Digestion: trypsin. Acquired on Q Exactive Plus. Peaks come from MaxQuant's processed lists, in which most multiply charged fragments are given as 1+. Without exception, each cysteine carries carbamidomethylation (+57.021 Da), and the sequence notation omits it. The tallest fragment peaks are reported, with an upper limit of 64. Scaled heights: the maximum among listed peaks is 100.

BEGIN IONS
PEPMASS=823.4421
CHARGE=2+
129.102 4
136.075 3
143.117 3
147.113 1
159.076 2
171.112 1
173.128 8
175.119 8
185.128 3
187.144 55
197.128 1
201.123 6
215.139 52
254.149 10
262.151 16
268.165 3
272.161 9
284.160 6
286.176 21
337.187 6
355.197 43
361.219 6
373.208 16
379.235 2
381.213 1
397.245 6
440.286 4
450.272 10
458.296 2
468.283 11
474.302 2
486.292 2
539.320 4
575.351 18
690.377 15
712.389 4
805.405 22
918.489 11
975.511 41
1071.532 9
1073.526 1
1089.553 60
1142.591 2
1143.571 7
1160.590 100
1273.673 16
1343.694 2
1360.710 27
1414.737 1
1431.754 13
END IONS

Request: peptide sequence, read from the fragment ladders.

Precursor m/z 823.4421, charge 2+, neutral mass 1644.870 Da.

Take water plus a proton (19.018) as the start and read the y series from the C-terminus:
y1 175.119: +156.101 = R
y2 262.151: +87.032 = S
y3 361.219: +99.068 = V
y4 474.302: +113.083 = L/I
y5 575.351: +101.049 = T
y6 690.377: +115.026 = D
y7 805.405: +115.028 = D
y8 918.489: +113.084 = L/I
y9 975.511: +57.022 = G
y10 1089.553: +114.042 = N
y11 1160.590: +71.037 = A
y12 1273.673: +113.083 = L/I
y13 1360.710: +87.037 = S
y14 1431.754: +71.044 = A
What is left from the last y ion to MH+: 214.12 = tentatively L/I + T, order unknown

From the N-terminus, the b series, with one proton (1.007) as its origin:
b2 215.139: +214.132 = tentatively L/I + T, order unknown
b3 286.176: +71.037 = A
b4 373.208: +87.032 = S
b5 486.292: +113.084 = L/I
b 1071.532: +585.240 = unidentified residues

Partial sequence: [gap 214.132]ASLANGLDDTLVSR. Read L as L or I.

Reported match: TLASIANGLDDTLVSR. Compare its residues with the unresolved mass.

214.132: TL, 214.132 by calculation
The whole peptide comes to 1644.868 Da, against 1644.870 measured.

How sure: firm
Annotation: 175.119 = y1, 262.151 = y2, 361.219 = y3, 474.302 = y4, 575.351 = y5, 690.377 = y6, 805.405 = y7, 918.489 = y8, 975.511 = y9, 1089.553 = y10, 1160.590 = y11, 1273.673 = y12, 1360.710 = y13, 1431.754 = y14, 215.139 = b2, 286.176 = b3, 373.208 = b4, 486.292 = b5, 1071.532 = b11, 1143.571 = y11-NH3, 197.128 = b2-H2O, 268.165 = b3-H2O, 355.197 = b4-H2O, 468.283 = b5-H2O, 539.320 = b6-H2O, 187.144 = a2, 458.296 = a5, 143.117 = int(GL-CO), 159.076 = int(AS), 171.112 = int(GL), 173.128 = int(SI-CO), 185.128 = int(LA), 201.123 = int(SI), 254.149 = int(LAS-H2O), 272.161 = int(LAS)